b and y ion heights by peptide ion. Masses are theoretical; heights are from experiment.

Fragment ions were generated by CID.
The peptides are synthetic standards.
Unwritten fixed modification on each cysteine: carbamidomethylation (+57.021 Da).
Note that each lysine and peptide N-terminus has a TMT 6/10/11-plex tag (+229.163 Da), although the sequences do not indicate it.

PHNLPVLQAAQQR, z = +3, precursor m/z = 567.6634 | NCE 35
175.119:40 y1, 232.645:20 b2^2, 289.666:300 b3^2, 303.178:80 y2, 346.208:350 b4^2,
351.188:30 y6^2, 394.734:180 b5^2, 407.730:120 y7^2, 431.236:220 y3, 444.269:1000 b6^2,
457.264:10 y8^2, 464.282:120 b2, 500.811:730 b7^2, 502.273:580 y4, 505.791:800 y9^2,
573.310:340 y5, 578.325:90 b3, 600.359:800 b9^2, 619.354:30 y11^2, 635.877:250 b10^2,
691.409:940 b4, 699.906:140 b11^2, 701.369:530 y6, 763.936:180 b12^2, 814.453:260 y7,
887.530:150 b6, 913.521:50 y8, 1000.614:60 b7, 1010.574:230 y9

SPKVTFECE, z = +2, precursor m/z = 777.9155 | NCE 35
308.091:60 y2, 317.202:140 b1, 414.255:10 b2, 435.794:130 b4^2, 437.134:20 y3,
486.318:200 b5^2, 559.852:270 b6^2, 571.292:90 y7^2, 584.202:20 y4, 619.818:70 y8^2,
624.374:1000 b7^2, 685.250:30 y5, 704.389:620 b8^2, 771.513:20 b3, 870.581:100 b4,
971.629:70 b5, 1118.697:70 b6, 1141.576:50 y7, 1238.629:390 y8, 1247.740:100 b7

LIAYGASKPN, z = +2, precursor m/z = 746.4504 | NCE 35
230.114:120 y2, 343.254:180 b1, 401.735:10 y6^2, 456.338:210 b2, 527.375:230 b3,
575.327:60 y9^2, 587.371:50 y3, 631.897:1000 b8^2, 674.403:80 y4, 680.424:80 b9^2,
690.439:280 b4, 802.462:150 y6, 818.497:70 b6, 905.529:60 b7, 965.525:140 y7,
1036.562:140 y8, 1149.646:100 y9, 1262.787:50 b8

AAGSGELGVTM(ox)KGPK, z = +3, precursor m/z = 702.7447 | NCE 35
301.207:500 b1, 372.244:330 b2, 376.276:600 y1, 429.266:190 b3, 444.308:330 y4^2,
473.328:1000 y2, 516.298:260 b4, 517.825:290 y5^2, 530.350:980 y3, 568.349:520 y6^2,
573.319:300 b5, 617.883:180 y7^2, 646.394:660 y8^2, 702.362:30 b6, 702.936:50 y9^2,
767.457:130 y10^2, 788.942:980 b12^2, 795.968:300 y11^2, 815.446:550 b7, 817.453:780 b13^2,
839.484:190 y12^2, 865.979:290 b14^2, 867.995:710 y13^2, 872.468:820 b8, 887.608:390 y4,
903.513:790 y14^2, 971.536:660 b9, 1034.643:80 y5, 1072.584:370 b10, 1135.691:160 y6,
1219.619:40 b11, 1234.759:20 y7, 1291.781:30 y8, 1404.865:10 y9

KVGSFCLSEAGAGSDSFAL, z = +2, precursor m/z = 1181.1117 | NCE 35
587.428:100 b1, 639.298:10 y6, 686.497:60 b2, 696.320:10 y7, 733.908:150 b9^2,
743.518:30 b3, 769.426:210 b10^2, 797.937:270 b11^2, 824.378:60 y9, 830.550:40 b4,
833.455:180 b12^2, 861.966:140 b13^2, 895.416:40 y10, 905.482:100 b14^2, 962.996:1000 b15^2,
977.618:80 b5, 1006.512:410 b16^2, 1080.046:220 b17^2, 1111.490:20 y12, 1115.564:480 b18^2,
1137.649:80 b6, 1250.733:150 b7, 1337.765:100 b8, 1384.605:10 y14, 1466.808:250 b9,
1537.845:240 b10, 1594.866:80 b11, 1665.903:120 b12, 1722.925:30 b13, 1809.957:10 b14